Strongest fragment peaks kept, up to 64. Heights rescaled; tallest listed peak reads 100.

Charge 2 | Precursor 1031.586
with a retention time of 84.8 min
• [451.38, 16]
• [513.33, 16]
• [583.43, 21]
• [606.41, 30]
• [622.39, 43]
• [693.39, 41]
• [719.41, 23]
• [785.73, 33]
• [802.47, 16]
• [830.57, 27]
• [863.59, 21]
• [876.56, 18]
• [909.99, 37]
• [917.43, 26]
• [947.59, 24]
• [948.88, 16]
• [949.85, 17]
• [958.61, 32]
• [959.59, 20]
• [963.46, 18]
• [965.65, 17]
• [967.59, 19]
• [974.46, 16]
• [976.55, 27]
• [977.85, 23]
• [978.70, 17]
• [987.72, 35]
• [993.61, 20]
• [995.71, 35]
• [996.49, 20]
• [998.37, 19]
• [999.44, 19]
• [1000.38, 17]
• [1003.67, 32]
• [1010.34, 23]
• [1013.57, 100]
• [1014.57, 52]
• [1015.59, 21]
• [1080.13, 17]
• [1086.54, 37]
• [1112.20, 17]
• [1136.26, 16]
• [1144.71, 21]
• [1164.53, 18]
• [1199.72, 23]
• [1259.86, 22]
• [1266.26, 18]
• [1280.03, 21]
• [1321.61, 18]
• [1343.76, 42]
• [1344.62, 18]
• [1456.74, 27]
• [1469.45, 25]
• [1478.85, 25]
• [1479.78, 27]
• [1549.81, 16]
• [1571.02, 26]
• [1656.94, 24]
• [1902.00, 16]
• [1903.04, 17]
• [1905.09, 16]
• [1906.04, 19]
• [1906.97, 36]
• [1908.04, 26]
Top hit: [TMTpro]-TSLLGSIGMLNSAPQLR
Assignment confidence: confident, 99%
Alternatives: n/a
Calculated mass: 2061.1577 Da | Share of listed intensity explained: 29% | Cleavages seen: 8 of 16 | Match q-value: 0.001 | Source protein: WD repeat-containing protein 7 (WDR7, Q9Y4E6) | Protein's organism: Homo sapiens | Measured neutral mass: 2061.157 Da | Stretches of unproven order: G5-S6, G8-S12, P14-R17
Labelled peaks: 513.33: y4 | 1086.54: y10 | 1199.72: y11 | 1343.76: y13 | 1456.74: y14 | 785.73: y15^2 | 1656.94: y16 | 606.41: b3 | 719.41: b4 | 863.59: b6 | 976.55: b7 | 1478.85: b12 | 1549.81: b13 | 958.61: b7-18 | 1259.86: b10-18 | 959.59: b7-18 isotope | 1344.62: y13 isotope | 1479.78: b12 isotope

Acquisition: Origin (species): Homo sapiens. Sample details: material: retina (macular punch inferior to fovea); mixed in multiplex: post-mortem interval 12 h and 18 h, 7 donors; fraction: high pH fraction 33% acetonitrile. The sample was digested using trypsin. Fragmentation was carried out by CID, with Orbitrap Eclipse as the instrument. The fragment scans are low resolution (about ±0.5 m/z).